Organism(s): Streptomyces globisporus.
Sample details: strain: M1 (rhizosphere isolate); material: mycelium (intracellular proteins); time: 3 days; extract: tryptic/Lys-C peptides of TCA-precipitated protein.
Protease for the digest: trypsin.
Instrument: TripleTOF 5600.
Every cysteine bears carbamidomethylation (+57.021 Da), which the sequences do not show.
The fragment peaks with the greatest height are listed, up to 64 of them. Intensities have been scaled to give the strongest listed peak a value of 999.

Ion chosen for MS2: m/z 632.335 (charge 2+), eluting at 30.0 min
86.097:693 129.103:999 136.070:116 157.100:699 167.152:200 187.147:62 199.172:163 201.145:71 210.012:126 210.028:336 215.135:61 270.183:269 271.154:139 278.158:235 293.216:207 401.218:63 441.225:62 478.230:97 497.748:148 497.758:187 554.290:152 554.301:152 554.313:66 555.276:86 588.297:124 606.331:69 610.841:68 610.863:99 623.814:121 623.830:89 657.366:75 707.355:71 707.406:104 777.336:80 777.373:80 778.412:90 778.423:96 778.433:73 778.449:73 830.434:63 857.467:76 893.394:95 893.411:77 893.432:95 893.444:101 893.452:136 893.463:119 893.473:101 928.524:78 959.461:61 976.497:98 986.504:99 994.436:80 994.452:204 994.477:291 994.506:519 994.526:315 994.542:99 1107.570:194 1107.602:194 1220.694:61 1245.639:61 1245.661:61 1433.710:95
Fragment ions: 278.16 y2 | 478.23 y4 | 606.33 y5 | 778.41 y7 | 893.44 y8 | 994.48 y9 | 497.75 y9 2+ | 1107.57 y10 | 554.29 y10 2+ | 157.10 b1 | 270.18 b2 | 857.47 b8 | 986.50 b9 | 129.10 a1 | 623.81 prec-NH3 2+ | 86.10 immonium L/I
Top candidate: [+43.0058]-IITDATKAEMK
ID confidence: 85%
Not ruled out: nothing close
PTMs: carbamylation on the N-terminus
Chemical formula: C53H94N14O19S
Theoretical neutral mass: 1262.6540 Da
Explained intensity: 43%
Bond coverage: 8 of 10
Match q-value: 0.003
From protein: Ketol-acid reductoisomerase (NADP(+)) (ilvC, A0A423UYU1)
Protein's organism: Streptomyces globisporus